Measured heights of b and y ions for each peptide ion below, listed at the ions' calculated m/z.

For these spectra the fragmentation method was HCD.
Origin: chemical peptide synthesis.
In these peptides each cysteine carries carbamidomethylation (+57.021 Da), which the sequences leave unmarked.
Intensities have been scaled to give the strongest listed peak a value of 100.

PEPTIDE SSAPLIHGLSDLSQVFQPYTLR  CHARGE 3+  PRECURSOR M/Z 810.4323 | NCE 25
649.367  100 y5; 924.494  74 y7; 777.425  37 y6; 753.402  29 b15^2+; 703.867  28 b14^2+;
1023.562  18 y8; 639.838  10 b13^2+; 596.322  10 b12^2+; 325.187  9 y5^2+; 1191.637  8 b12;
1406.727  7 b14; 826.936  6 b16^2+; 462.751  6 y7^2+; 1078.553  6 b11; 1505.796  6 b15;
1278.669  6 b13; 890.965  6 b17^2+; 539.780  5 b11^2+; 1151.621  5 y9; 552.314  4 y4;
175.119  4 y1; 876.494  4 b9; 576.314  4 y9^2+; 1092.594  4 y19^2+; 288.203  4 y2;
706.388  3 b7; 1238.653  3 y10; 619.830  3 y10^2+; 512.285  2 y8^2+; 175.071  2 b2;
963.526  2 b10; 246.108  2 b3; 569.329  1 b6; 1652.864  1 b16; 456.245  1 b5;
930.984  1 y16^2+; 763.410  1 b8; 1128.089  1 b21^2+; 1128.113  1 y20^2+; 1780.923  1 b17;
676.372  1 y11^2+; 276.661  1 y4^2+; 343.161  1 b4

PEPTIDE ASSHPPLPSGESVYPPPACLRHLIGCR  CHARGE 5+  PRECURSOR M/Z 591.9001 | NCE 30
725.382  100 y12^2+; 773.908  89 y13^2+; 676.856  66 y11^2+; 516.275  64 y13^3+; 690.357  46 b7;
592.811  45 y9^2+; 483.924  38 y12^3+; 855.440  19 y14^2+; 855.441  19 b24^3+; 383.167  9 b4;
574.273  8 b12^2+; 451.573  8 y11^3+; 628.329  6 y10^2+; 931.463  4 b10; 530.757  4 b11^2+;
1147.538  4 b12; 175.119  4 y1; 570.629  4 y14^3+; 394.208  4 b8^2+; 1060.506  3 b11;
1246.606  3 b13; 577.273  3 b6; 874.442  3 b9; 874.448  3 b25^3+; 623.807  3 b13^2+;
480.220  3 b5; 159.076  2 b2; 755.398  2 y6; 705.338  2 b14^2+; 505.255  2 y4;
858.442  2 y23^3+; 904.974  1 y15^2+; 756.046  1 y20^3+; 948.490  1 y16^2+; 466.235  1 b10^2+;
392.171  1 y3; 787.410  1 b8; 456.253  1 y7^2+; 345.682  1 b7^2+; 437.725  1 b9^2+;
289.140  1 b6^2+

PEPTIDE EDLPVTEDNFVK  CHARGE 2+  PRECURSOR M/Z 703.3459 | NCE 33
245.077  100 b2; 852.410  81 y7; 1048.531  80 y9; 524.769  68 y9^2+; 951.478  25 y8;
751.362  15 y6; 507.293  15 y4; 622.320  14 y5; 147.113  11 y1; 358.161  9 b3;
246.181  7 y2; 581.311  5 y10^2+; 393.250  5 y3; 455.214  3 b4; 1161.615  2 y10;
554.282  1 b5; 655.330  1 b6; 1276.642  1 y11; 426.709  1 y7^2+; 784.372  1 b7;
899.399  1 b8

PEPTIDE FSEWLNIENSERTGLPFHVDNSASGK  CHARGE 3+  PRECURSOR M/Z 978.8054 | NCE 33
678.305  100 y7; 1158.554  90 y11; 364.150  86 b3; 777.357  86 b6; 777.374  86 y8;
1136.551  83 y21^2+; 563.278  63 y6; 235.108  61 b2; 291.166  59 y3; 914.433  54 y9;
550.230  52 b4; 1022.988  48 y19^2+; 457.720  42 y9^2+; 579.781  42 y11^2+; 204.134  40 y2;
1129.055  34 b19^2+; 958.466  34 y18^2+; 1286.133  24 y23^2+; 1394.652  22 b25^2+; 1079.521  22 b18^2+;
1079.530  22 y20^2+; 901.445  21 y17^2+; 362.203  20 y4; 147.113  18 y1; 1061.501  16 y10;
449.235  16 y5; 1186.569  15 b20^2+; 663.314  14 b5; 636.323  14 y12^2+

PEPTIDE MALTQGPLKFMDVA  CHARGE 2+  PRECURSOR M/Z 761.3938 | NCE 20
667.336  100 b12^2+; 716.870  54 b13^2+; 977.512  23 y9; 1333.664  20 b12; 545.275  15 b5;
189.123  14 y2; 316.169  13 b3; 417.217  12 b4; 1218.637  12 b11; 203.085  11 b2;
920.491  10 y8; 602.297  9 b6; 710.354  8 y6; 1206.619  7 y11; 1087.597  7 b10;
940.528  7 b9; 304.150  7 y3; 812.433  7 b8; 1105.571  6 y10; 582.259  5 y5;
544.302  5 b10^2+; 609.822  5 b11^2+; 435.191  4 y4; 1319.703  3 y12; 603.813  2 y11^2+;
699.349  1 b7; 553.289  1 y10^2+; 470.768  1 b9^2+; 823.438  1 y7

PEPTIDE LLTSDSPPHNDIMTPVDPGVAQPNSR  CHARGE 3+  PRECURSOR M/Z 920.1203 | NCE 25
925.485  100 y9; 618.820  57 y12^2+; 463.246  47 y9^2+; 1236.633  38 y12; 672.342  30 y6;
1522.721  27 b14; 1040.512  26 y10; 473.247  25 y4; 520.760  15 y10^2+; 669.344  15 y13^2+;
1266.593  15 y24^2+; 601.305  13 y5; 1290.632  13 b12; 828.432  13 y8; 917.438  11 b17^2+;
1421.673  9 b13; 1177.548  9 b11; 645.820  9 b12^2+; 530.282  9 b5; 761.864  9 b14^2+;
1337.681  8 y13; 227.175  8 b2; 810.390  8 b15^2+; 1071.523  8 y20^2+; 994.475  7 b19^2+;
1139.580  7 y11; 175.119  7 y1; 589.278  7 b11^2+; 965.964  7 b18^2+